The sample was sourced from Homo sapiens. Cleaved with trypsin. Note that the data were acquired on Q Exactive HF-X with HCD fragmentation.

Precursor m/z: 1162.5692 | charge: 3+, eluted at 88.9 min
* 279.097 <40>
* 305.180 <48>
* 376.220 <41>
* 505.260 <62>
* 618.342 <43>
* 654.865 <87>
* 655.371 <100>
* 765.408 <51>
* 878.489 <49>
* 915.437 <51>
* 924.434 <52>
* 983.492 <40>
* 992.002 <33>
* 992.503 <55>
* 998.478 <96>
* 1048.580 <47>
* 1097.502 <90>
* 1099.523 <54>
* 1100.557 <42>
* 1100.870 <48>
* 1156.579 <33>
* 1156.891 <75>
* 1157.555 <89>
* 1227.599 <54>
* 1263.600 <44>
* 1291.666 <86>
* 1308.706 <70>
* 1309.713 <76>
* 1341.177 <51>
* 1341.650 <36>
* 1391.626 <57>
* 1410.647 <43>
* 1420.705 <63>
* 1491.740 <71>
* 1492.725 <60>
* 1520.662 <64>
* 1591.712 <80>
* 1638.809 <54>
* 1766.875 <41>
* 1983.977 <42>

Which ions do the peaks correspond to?
305.180 → y(3) +SAK
376.220 → y(4) +A
505.260 → y(5) +E
618.342 → y(6) +L
765.408 → y(7) +F
878.489 → y(8) +L
1048.580 → y(10) +GL
1291.666 → y(12) +EN
1420.705 → y(13) +E
1491.740 → y(14) +A
1638.809 → y(15) +F
1766.875 → y(16) +Q
983.492 → y(18)(2+) +AK
998.478 → b(9)
1099.523 → b(10) +T
1391.626 → b(12) +YE
1520.662 → b(13) +E
1591.712 → b(14) +A
924.434 → b(16)(2+) +KQ
915.437 → b(16)-H2O(2+)
1156.579 → precursor-H2O(3+)
1156.891 → precursor-NH3(3+)

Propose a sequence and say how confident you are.
ADLEAQRDVTYEEAKQFAEENGLLFLEASAK
Estimated confidence: 0.99